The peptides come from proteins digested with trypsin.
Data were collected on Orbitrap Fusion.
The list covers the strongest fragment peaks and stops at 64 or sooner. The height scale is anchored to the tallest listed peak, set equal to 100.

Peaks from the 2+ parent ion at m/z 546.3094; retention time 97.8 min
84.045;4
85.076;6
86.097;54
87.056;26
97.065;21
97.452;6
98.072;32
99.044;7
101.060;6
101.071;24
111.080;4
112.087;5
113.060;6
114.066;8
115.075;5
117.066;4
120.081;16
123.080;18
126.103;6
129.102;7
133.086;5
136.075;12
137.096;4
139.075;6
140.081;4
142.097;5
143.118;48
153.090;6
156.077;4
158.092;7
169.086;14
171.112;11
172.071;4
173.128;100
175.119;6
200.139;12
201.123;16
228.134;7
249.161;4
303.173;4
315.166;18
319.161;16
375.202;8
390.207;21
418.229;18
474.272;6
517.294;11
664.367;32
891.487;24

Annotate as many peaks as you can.
319.161 is y3; 418.229 is y4; 517.294 is y5; 664.367 is y6; 891.487 is y8; 201.123 is b2; 315.166 is b3; 129.102 is y1-18; 173.128 is a2; 200.139 is int(IN-28); 228.134 is int(IN); 375.202 is int(NIF); 474.272 is int(NIFV); 86.097 is imm L/I; 87.056 is imm N; 120.081 is imm F

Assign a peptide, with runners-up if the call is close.
- SINIFVVGDK | very high, 99%

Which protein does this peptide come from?
Peptidase M43 pregnancy-associated plasma-A domain-containing protein (CHLRE_01g051300v5, A0A2K3E848), residues 474 to 483.

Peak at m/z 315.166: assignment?
The ion b3 accounts for m/z 315.166: the first 3 residues (SIN), charge 1+.

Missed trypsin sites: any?
No missed cleavages.